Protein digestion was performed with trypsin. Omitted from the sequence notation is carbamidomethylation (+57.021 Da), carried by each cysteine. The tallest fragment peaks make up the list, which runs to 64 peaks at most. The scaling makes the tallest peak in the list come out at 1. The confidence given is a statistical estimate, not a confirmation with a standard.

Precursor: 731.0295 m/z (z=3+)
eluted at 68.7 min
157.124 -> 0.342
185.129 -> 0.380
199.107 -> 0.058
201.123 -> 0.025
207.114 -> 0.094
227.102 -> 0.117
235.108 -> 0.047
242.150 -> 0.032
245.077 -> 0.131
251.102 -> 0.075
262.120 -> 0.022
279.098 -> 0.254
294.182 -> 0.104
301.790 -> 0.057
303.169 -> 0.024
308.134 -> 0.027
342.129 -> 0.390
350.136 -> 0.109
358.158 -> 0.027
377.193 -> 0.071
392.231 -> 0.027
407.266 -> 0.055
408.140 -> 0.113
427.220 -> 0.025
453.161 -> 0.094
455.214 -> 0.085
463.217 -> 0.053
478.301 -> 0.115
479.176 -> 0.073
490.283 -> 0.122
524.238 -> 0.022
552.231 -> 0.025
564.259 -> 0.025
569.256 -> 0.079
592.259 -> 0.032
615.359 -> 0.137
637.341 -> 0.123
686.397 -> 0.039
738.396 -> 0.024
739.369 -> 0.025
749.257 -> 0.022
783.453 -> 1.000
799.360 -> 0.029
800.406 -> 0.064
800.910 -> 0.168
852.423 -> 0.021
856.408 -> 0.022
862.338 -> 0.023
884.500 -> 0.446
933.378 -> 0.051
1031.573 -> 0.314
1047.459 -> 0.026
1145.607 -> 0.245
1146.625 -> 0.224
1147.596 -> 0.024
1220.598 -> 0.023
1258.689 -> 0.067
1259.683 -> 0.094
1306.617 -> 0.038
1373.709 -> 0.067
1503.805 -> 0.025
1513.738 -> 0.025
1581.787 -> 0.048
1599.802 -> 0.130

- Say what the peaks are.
  294.18 -> y2, 407.27 -> y3, 478.30 -> y4, 615.36 -> y5, 686.40 -> y6, 783.45 -> y7, 392.23 -> y7(2+), 884.50 -> y8, 1031.57 -> y9, 1145.61 -> y10, 1258.69 -> y11, 1373.71 -> y12, 1599.80 -> y14, 800.41 -> y14(2+), 185.13 -> b2, 463.22 -> b4, 592.26 -> b5, 933.38 -> b8, 1581.79 -> y14-H2O, 856.41 -> y15-NH3(2+), 199.11 -> int(TP), 207.11 -> int(AY-CO), 227.10 -> int(EP), 235.11 -> int(AY), 245.08 -> int(DE), 251.10 -> int(YD-CO), 262.12 -> int(NF), 279.10 -> int(YD), 342.13 -> int(DEP), 350.14 -> int(AYD), 358.16 -> int(EDL), 377.19 -> int(PAHA), 408.14 -> int(YDE), 455.21 -> int(PEDL), 479.18 -> int(AYDE), 569.26 -> int(PEDLN), 637.34 -> int(PAHALF), 1259.68 -> y11 13C

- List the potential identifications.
  IAYDEPEDLNFTPAHALFK
Assignment confidence: 0.99

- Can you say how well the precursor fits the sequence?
  The calculated m/z is 731.0284, so the error is +1.5 ppm.

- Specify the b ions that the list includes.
  b2, b4, b5 and b8.

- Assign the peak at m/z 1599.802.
  Assignment for m/z 1599.802: y14, i.e. the last 14 residues (PEDLNFTPAHALFK), charge 1+.

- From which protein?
  Chromatin-remodeling ATPase INO80 (SMACR_05100, A0A8S8ZRN4), residues 1581 to 1599.